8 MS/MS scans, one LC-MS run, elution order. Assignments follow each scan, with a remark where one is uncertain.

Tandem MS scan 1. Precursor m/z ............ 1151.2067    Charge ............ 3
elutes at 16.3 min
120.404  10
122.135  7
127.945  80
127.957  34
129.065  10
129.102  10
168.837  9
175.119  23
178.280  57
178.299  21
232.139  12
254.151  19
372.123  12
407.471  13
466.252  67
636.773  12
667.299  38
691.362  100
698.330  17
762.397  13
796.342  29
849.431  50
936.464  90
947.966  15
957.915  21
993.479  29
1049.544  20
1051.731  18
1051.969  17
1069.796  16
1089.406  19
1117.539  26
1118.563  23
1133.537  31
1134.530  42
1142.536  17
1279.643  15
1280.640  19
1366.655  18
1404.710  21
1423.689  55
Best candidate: GAGSQEDSDNQKPGVLSEDIGSETISSAPQPHGR via the M+1 peak, 90%
Fragment annotation: y1+ = 175.119 | y2+ = 232.139 | y4+ = 466.252 | y6+ = 691.362 | y7+ = 762.397 | y8+ = 849.431 | y9+ = 936.464 | y10+ = 1049.544 | y12+ = 1279.643 | y13+ = 1366.655 | y14+ = 1423.689 | y22++ = 1117.539 | b2+ = 129.065 | b11+ = 1089.406 | b19++ = 957.915 | int PGV = 254.151 | y12+ 13C = 1280.640

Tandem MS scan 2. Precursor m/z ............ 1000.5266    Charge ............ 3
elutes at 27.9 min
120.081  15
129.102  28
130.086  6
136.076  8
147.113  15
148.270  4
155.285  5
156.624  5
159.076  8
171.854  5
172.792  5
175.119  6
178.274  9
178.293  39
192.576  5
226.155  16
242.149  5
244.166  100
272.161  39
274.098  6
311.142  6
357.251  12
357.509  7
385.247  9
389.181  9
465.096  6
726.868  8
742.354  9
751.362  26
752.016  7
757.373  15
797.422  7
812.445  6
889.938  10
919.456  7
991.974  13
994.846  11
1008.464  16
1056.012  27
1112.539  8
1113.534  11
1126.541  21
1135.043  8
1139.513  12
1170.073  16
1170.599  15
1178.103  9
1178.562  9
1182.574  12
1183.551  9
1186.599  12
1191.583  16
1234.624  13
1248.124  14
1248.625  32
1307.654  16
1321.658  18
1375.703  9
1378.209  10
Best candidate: SALLFQHEDLIGRC(cam)HAFDGTILFLPK via the M+1 peak, 90%
Fragment annotation: y1+ = 147.113 | y2+ = 244.166 | y3+ = 357.251 | y22++ = 1307.654 | b2+ = 159.076 | b3+ = 272.161 | b4+ = 385.247 | b7+ = 797.422 | b18++ = 1056.012 | b20++ = 1135.043 | b21++ = 1191.583 | b22++ = 1248.124 | b23++ = 1321.658 | b24++ = 1378.209 | y1-H2O+ = 129.102 | y1-NH3+ = 130.086 | y2-H2O+ = 226.155 | b20-NH3++ = 1126.541 | b21-H2O++ = 1182.574 | imm. F = 120.081 | b22++ 13C = 1248.625

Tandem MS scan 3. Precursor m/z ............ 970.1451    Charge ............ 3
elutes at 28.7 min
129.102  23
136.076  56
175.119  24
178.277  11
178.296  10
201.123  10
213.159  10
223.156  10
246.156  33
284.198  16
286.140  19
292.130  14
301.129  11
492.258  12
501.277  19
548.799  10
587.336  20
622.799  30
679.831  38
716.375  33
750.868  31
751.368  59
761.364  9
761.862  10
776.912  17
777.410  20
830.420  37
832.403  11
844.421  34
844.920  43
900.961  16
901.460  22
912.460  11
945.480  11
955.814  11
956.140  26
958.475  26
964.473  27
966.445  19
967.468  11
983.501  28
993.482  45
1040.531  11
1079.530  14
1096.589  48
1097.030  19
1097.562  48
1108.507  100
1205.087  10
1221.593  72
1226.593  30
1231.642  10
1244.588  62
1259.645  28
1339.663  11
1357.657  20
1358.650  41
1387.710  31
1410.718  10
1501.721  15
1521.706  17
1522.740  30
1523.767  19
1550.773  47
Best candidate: (carb)-LTSRPQWALYQYHIDYNPLMEAR, 35%; else other, 65%
Fragment annotation: y1+ = 175.119 | y2+ = 246.156 | y6+ = 716.375 | y7+ = 830.420 | y8+ = 993.482 | y9+ = 1108.507 | y10+ = 1221.593 | y11+ = 1358.650 | y11++ = 679.831 | y12+ = 1521.706 | y12++ = 761.364 | b4+ = 501.277 | b7+ = 912.460 | b8+ = 983.501 | b8++ = 492.258 | b9+ = 1096.589 | b9++ = 548.799 | b10+ = 1259.645 | b11+ = 1387.710 | b12+ = 1550.773 | b13++ = 844.421 | b14++ = 900.961 | b15++ = 958.475 | b17++ = 1097.030 | a1+ = 129.102 | prec-NH3+++ = 964.473 | int YQ = 292.130 | int YH = 301.129 | imm. Y = 136.076 | y12++ 13C = 761.862 | b13++ 13C = 844.920 | b14++ 13C = 901.460

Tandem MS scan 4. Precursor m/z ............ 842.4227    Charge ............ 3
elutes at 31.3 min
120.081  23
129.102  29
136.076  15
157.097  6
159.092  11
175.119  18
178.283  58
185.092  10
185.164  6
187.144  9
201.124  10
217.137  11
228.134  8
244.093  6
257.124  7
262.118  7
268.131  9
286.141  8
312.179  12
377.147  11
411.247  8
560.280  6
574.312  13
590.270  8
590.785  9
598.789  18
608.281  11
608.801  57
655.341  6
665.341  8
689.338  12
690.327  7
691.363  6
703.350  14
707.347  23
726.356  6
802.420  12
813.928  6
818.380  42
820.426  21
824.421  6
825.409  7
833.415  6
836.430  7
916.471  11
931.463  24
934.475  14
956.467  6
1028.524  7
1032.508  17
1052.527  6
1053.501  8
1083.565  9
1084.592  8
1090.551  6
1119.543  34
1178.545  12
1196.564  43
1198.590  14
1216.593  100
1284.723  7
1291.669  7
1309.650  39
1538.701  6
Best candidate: ENVQHVINFDLPSTIDEYVHR, 99%
Fragment annotation: y1+ = 175.119 | y2+ = 312.179 | y3+ = 411.247 | y4+ = 574.312 | y5+ = 703.350 | y6+ = 818.380 | y7+ = 931.463 | y8+ = 1032.508 | y9+ = 1119.543 | y9++ = 560.280 | y10+ = 1216.593 | y10++ = 608.801 | y11++ = 665.341 | y20++ = 1198.590 | b2+ = 244.093 | b5+ = 608.281 | b6+ = 707.347 | b7+ = 820.426 | b8+ = 934.475 | b10+ = 1196.564 | b10++ = 598.789 | b11+ = 1309.650 | b11++ = 655.341 | b5-H2O+ = 590.270 | b6-H2O+ = 689.338 | b6-NH3+ = 690.327 | b7-H2O+ = 802.420 | b8-H2O+ = 916.471 | b10-H2O+ = 1178.545 | int PS-CO = 157.097 | int PS = 185.092 | int VQ = 228.134 | int NF = 262.118 | int PST-H2O = 268.131 | int PST = 286.141 | int NFD = 377.147 | imm. F = 120.081 | imm. Y = 136.076

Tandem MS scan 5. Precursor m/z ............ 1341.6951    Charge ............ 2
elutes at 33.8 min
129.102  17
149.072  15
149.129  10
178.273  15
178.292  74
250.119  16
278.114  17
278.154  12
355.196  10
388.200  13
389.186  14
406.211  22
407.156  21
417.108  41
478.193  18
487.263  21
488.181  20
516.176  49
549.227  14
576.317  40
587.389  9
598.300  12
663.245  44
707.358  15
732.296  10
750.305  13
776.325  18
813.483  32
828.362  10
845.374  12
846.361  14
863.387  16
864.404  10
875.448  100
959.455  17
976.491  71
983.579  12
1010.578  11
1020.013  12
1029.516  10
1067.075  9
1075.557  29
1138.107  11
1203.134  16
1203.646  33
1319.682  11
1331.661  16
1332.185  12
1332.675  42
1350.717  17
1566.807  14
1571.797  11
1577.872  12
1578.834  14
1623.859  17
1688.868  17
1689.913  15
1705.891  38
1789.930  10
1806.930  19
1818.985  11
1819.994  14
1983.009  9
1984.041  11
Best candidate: NYEAANSLIQNLFKVTPAMGIQMK via the M+1 peak, 99%
Fragment annotation: y2+ = 278.154 | y3+ = 406.211 | y5+ = 576.317 | y6+ = 707.358 | y8+ = 875.448 | y10+ = 1075.557 | y11+ = 1203.646 | y12+ = 1350.717 | y14+ = 1577.872 | y16+ = 1818.985 | y19++ = 1067.075 | y21++ = 1138.107 | b2+ = 278.114 | b3+ = 407.156 | b4+ = 478.193 | b5+ = 549.227 | b7+ = 750.305 | b8+ = 863.387 | b12+ = 1331.661 | b15+ = 1705.891 | b16+ = 1806.930 | y1-H2O+ = 129.102 | y3-H2O+ = 388.200 | y3-NH3+ = 389.186 | b7-H2O+ = 732.296 | b8-H2O+ = 845.374 | b8-NH3+ = 846.361 | b9-NH3+ = 959.455 | b15-NH3+ = 1688.868 | b16-NH3+ = 1789.930 | a2+ = 250.119 | prec-H2O++ = 1332.185 | prec-NH3++ = 1332.675 | int PAMGIQ = 598.300 | y16+ 13C = 1819.994

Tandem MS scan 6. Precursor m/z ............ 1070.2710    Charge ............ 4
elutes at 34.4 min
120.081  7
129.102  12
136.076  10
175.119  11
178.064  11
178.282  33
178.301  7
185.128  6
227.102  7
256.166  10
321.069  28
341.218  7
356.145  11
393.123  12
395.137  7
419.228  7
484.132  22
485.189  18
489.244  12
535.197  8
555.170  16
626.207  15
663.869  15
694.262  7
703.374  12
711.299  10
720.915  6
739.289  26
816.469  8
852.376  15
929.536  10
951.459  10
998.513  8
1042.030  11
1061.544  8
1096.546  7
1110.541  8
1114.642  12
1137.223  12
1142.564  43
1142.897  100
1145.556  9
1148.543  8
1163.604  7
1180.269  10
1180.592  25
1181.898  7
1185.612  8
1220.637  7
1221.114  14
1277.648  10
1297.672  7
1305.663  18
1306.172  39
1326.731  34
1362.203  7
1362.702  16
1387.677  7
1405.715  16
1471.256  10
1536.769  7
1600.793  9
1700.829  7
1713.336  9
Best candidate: C(cam)C(cam)YAALLPEEEMSLGLDELHVDYELPDGKIITIGQER via the M+1 peak, 99%
Fragment annotation: y1+ = 175.119 | y4+ = 489.244 | y6+ = 703.374 | y7+ = 816.469 | y8+ = 929.536 | y10+ = 1114.642 | y12+ = 1326.731 | y12++ = 663.869 | y18++ = 1042.030 | y21++ = 1220.637 | y23++ = 1305.663 | y24++ = 1362.203 | y25++ = 1405.715 | y26++ = 1471.256 | y30++ = 1713.336 | y30+++ = 1142.564 | y31+++ = 1180.269 | b2+ = 321.069 | b3+ = 484.132 | b4+ = 555.170 | b5+ = 626.207 | b6+ = 739.289 | b7+ = 852.376 | a6+ = 711.299 | int AL = 185.128 | int PE = 227.102 | int AAL = 256.166 | int PEE = 356.145 | int C(cam)YA = 395.137 | int YAAL = 419.228 | int PEEE = 485.189 | imm. Y = 136.076 | y30+++ 13C = 1142.897 | y23++ 13C = 1306.172 | y24++ 13C = 1362.702

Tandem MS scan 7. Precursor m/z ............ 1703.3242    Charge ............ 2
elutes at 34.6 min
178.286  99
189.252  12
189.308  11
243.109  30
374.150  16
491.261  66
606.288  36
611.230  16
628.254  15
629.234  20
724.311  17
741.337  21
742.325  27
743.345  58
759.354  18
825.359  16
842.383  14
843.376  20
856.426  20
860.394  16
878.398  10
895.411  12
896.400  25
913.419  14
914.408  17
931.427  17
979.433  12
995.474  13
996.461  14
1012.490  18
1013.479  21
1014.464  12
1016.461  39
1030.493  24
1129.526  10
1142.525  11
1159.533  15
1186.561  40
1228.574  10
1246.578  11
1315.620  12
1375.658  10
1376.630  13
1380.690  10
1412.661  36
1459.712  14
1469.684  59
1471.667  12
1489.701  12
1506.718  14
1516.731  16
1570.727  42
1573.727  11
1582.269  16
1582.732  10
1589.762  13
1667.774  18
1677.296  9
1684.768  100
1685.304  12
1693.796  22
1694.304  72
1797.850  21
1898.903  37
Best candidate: NQMNGTLTAVESFLTINTGPEGLC(cam)IHDGTWK via the M+1 peak, 99%
Fragment annotation: y4+ = 491.261 | y5+ = 606.288 | y6+ = 743.345 | y7+ = 856.426 | y8+ = 1016.461 | y9+ = 1129.526 | y10+ = 1186.561 | y11+ = 1315.620 | y12+ = 1412.661 | y13+ = 1469.684 | y14+ = 1570.727 | y15+ = 1684.768 | y16+ = 1797.850 | y17+ = 1898.903 | b2+ = 243.109 | b3+ = 374.150 | b7+ = 759.354 | b8+ = 860.394 | b9+ = 931.427 | b10+ = 1030.493 | b11+ = 1159.533 | b12+ = 1246.578 | b14+ = 1506.718 | b6-H2O+ = 628.254 | b6-NH3+ = 629.234 | b7-H2O+ = 741.337 | b7-NH3+ = 742.325 | b8-H2O+ = 842.383 | b8-NH3+ = 843.376 | b9-H2O+ = 913.419 | b9-NH3+ = 914.408 | b10-H2O+ = 1012.490 | b10-NH3+ = 1013.479 | b11-NH3+ = 1142.525 | b12-H2O+ = 1228.574 | b13-NH3+ = 1376.630 | b14-NH3+ = 1489.701 | b15-H2O+ = 1589.762 | prec-H2O++ = 1693.796 | prec-NH3++ = 1694.304

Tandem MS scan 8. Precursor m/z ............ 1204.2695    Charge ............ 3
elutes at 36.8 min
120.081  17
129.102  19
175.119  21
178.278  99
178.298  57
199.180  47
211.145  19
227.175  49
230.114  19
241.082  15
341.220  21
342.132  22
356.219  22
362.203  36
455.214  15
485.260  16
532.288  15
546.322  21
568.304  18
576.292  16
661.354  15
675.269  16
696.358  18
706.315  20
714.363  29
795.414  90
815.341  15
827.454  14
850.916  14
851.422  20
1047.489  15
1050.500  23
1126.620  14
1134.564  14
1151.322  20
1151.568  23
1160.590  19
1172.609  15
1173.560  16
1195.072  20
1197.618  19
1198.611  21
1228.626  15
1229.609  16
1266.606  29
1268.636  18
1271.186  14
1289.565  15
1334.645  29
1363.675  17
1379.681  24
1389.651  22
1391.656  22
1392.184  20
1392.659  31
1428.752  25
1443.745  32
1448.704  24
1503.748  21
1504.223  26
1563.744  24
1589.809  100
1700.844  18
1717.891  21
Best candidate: LLEETQLDMSEFDNLLQPIIDTC(cam)TKDAISAGK via the M+2 peak, 90%
Fragment annotation: y4+ = 362.203 | y6+ = 546.322 | y7+ = 661.354 | y11+ = 1151.568 | y11++ = 576.292 | y12+ = 1266.606 | y13+ = 1379.681 | y15+ = 1589.809 | y15++ = 795.414 | y16+ = 1717.891 | y21++ = 1160.590 | y23++ = 1268.636 | y25++ = 1391.656 | b2+ = 227.175 | b3+ = 356.219 | b4+ = 485.260 | b6+ = 714.363 | b7+ = 827.454 | y1-H2O+ = 129.102 | y11-NH3+ = 1134.564 | y16-NH3+ = 1700.844 | y16-NH3++ = 850.916 | y27-NH3++ = 1503.748 | b5-H2O+ = 568.304 | b6-H2O+ = 696.358 | a2+ = 199.180 | int PI = 211.145 | int TQ = 230.114 | int NLL = 341.220 | imm. F = 120.081 | y16-NH3++ 13C = 851.422

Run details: The sample comes from Mus musculus. Conditions of this sample: material: chromatoid body from testis; genotype: control (Smg6 floxed, Ngn3-Cre negative); extract: DDX4 immunoprecipitation (chromatoid body isolation). Protease for the digest: trypsin. Instrument: LTQ Orbitrap Elite; fragmentation: HCD.